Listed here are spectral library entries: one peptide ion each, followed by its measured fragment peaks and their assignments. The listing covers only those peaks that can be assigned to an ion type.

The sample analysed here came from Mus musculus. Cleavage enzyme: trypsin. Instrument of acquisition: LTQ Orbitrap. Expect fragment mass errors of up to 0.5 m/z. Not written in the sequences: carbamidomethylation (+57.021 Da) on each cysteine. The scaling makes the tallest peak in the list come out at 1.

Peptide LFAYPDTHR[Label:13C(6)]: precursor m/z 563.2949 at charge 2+
    (233.15; 0.11) [a2+]
    (261.08; 0.16) [b2+]
    (316.19; 0.11) [y5++]
    (332.02; 0.21) [b3+]
    (397.57; 0.04) [y6++]
    (419.12; 0.09) [y3+]
    (433.26; 0.27) [y7++]
    (495.18; 0.09) [b4+]
    (496.12; 0.04) [b4+ iso1]
    (506.84; 0.16) [y8++]
    (631.26; 1.00) [y5+]
    (632.25; 0.18) [y5+ iso1]
    (794.21; 0.31) [y6+]
    (795.22; 0.07) [y6+ iso1]
    (865.28; 0.51) [y7+]
    (866.43; 0.16) [y7+ iso1]
Estimated probability: 0.99

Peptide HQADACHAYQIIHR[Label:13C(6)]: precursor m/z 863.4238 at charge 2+
    (431.28; 0.40) [y3+]
    (452.20; 0.22) [b4+]
    (638.01; 0.20) [y10++]
    (672.43; 0.30) [y5+]
    (683.09; 0.21) [b6+]
    (730.72; 0.24) [y12++]
    (794.99; 0.18) [y13++]
    (835.38; 0.51) [y6+]
    (906.55; 0.51) [y7+]
    (1043.49; 0.49) [y8+]
    (1044.55; 0.13) [y8+ iso1]
    (1054.19; 0.26) [b9+]
    (1182.46; 0.13) [b10+]
    (1203.57; 0.32) [y9+]
    (1274.55; 1.00) [y10+]
    (1275.49; 0.18) [y10+ iso1]
    (1295.48; 0.34) [b11+]
    (1296.45; 0.17) [b11+ iso1]
    (1389.54; 0.40) [y11+]
    (1460.46; 0.94) [y12+]
    (1461.57; 0.16) [y12+ iso1]
    (1545.65; 0.35) [b13+]
    (1546.65; 0.19) [b13+ iso1]
Estimated probability: 0.99

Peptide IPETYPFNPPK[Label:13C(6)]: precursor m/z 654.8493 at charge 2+
    (347.28; 0.32) [y3+]
    (586.56; 0.10) [b5-H2O+]
    (598.30; 1.00) [y10++]
    (604.43; 0.13) [b5+]
    (608.39; 0.09) [y5+]
    (646.16; 0.98) [prec-H2O++]
    (705.36; 0.43) [y6+]
    (706.52; 0.19) [y6+ iso1]
    (868.72; 0.33) [y7+]
    (869.72; 0.10) [y7+ iso1]
    (945.55; 0.08) [b8-NH3+]
    (962.50; 0.08) [b8+]
    (969.67; 0.34) [y8+]
    (970.68; 0.12) [y8+ iso1]
    (1098.72; 0.11) [y9+]
Estimated probability: 0.99

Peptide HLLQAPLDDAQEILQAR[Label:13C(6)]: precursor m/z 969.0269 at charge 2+
    (346.38; 0.16) [b3-H2O+]
    (364.28; 0.03) [b3+]
    (380.33; 0.02) [y3+]
    (493.39; 0.09) [y4+]
    (535.42; 0.05) [a5+]
    (545.36; 0.02) [b5-H2O+]
    (546.38; 0.03) [b5-NH3+]
    (563.34; 0.26) [b5+]
    (564.35; 0.05) [b5+ iso1]
    (606.47; 0.06) [y5+]
    (688.14; 0.05) [y12++]
    (723.57; 0.03) [y13++]
    (735.42; 0.05) [y6+]
    (773.53; 0.04) [b7+]
    (844.14; 0.04) [y15++]
    (863.47; 0.05) [y7+]
    (888.53; 0.17) [b8+]
    (889.52; 0.06) [b8+ iso1]
    (934.55; 0.24) [y8+]
    (935.63; 0.07) [y8+ iso1]
    (960.05; 0.16) [prec-H2O++]
    (1003.58; 0.07) [b9+]
    (1004.52; 0.04) [b9+ iso1]
    (1049.62; 0.33) [y9+]
    (1050.70; 0.12) [y9+ iso1]
    (1074.61; 0.02) [b10+]
    (1164.65; 0.08) [y10+]
    (1165.79; 0.03) [y10+ iso1]
    (1202.73; 0.03) [b11+]
    (1277.72; 0.03) [y11+]
    (1331.87; 0.04) [b12+]
    (1356.91; 0.02) [y12-H2O+]
    (1357.90; 0.02) [y12-NH3+]
    (1374.84; 1.00) [y12+]
    (1375.80; 0.42) [y12+ iso1]
    (1444.77; 0.09) [b13+]
    (1445.90; 0.37) [y13+]
    (1446.78; 0.12) [y13+ iso1]
    (1573.88; 0.12) [y14+]
    (1574.83; 0.06) [y14+ iso1]
    (1686.04; 0.06) [b15+]
    (1687.01; 0.32) [y15+]
    (1687.98; 0.20) [y15+ iso1]
    (1757.08; 0.04) [b16+]
    (1758.19; 0.02) [b16+ iso1]
Estimated probability: 0.99

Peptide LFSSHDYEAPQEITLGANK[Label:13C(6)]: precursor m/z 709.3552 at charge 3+
    (395.38; 0.15) [y4+]
    (525.70; 0.10) [b9++]
    (529.91; 0.16) [y10-H2O++]
    (538.79; 1.00) [y10++]
    (574.39; 0.25) [b10++ or y11++]
    (609.47; 0.25) [y6+]
    (722.64; 0.07) [y7+]
    (759.46; 0.39) [b13++]
    (810.09; 0.25) [b14++]
    (850.58; 0.06) [b7+]
    (851.71; 0.15) [y8+]
    (866.39; 0.32) [b15++]
    (894.97; 0.17) [b16++]
    (930.45; 0.11) [b17++]
    (979.57; 0.16) [b8+ or y9+]
    (987.41; 0.17) [b18++]
    (1050.38; 0.82) [b9+]
    (1051.50; 0.12) [b9+ iso1]
    (1076.61; 0.06) [y10+]
Estimated probability: 0.99